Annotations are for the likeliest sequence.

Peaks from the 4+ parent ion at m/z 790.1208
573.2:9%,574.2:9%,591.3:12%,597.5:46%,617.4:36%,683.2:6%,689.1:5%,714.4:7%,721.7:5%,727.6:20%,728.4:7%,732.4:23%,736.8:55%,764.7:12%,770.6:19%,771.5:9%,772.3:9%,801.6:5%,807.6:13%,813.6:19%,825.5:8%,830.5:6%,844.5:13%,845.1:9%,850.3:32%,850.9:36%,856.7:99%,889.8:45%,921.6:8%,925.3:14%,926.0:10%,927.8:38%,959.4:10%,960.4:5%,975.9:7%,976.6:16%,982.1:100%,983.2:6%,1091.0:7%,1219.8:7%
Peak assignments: 825.5 is y_7+ | 597.5 is y_11++ | 714.4 is y_13++ | 925.3 is y_17++ | 617.4 is y_17+++ | 689.1 is y_19+++ | 1091.0 is y_20++ | 727.6 is y_20+++ | 770.6 is y_21+++ | 1219.8 is y_22++ | 813.6 is y_22+++ | 856.7 is y_23+++ | 889.8 is y_24+++ | 927.8 is y_25+++ | 982.1 is y_26+++ | 591.3 is b_5+ | 573.2 is b_5-H2O+ | 574.2 is b_5-NH3+
Proposed peptide: TLYNVEEEDNTPSTHFSPPSSPSMVVHR [0.99]
Modified residues: none
Calculated mass: 3156.4458 Da
Protein match: Metabotropic glutamate receptor 1 (Grm1, P97772)
Protein positions: 953-980

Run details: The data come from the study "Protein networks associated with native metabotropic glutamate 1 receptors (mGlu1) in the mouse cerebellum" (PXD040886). The material is from Mus musculus. The study identifies proteins associated with native metabotropic glutamate receptor 1 (mGlu1) in mouse cerebellum by co-immunoprecipitation with anti-mGlu1α antibodies followed by LC-MS/MS. Immunoprecipitations from wild-type cerebellum were compared with those from Grm1 knockout cerebellum, which served as controls for nonspecific binding, using two antibodies (rabbit and guinea pig). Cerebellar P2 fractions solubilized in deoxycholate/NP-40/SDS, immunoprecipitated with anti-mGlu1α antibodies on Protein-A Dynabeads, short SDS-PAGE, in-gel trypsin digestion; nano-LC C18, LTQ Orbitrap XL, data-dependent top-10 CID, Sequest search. Digestion enzyme: trypsin. Fragmentation method: CID. Fragment m/z values are accurate only to about 0.5.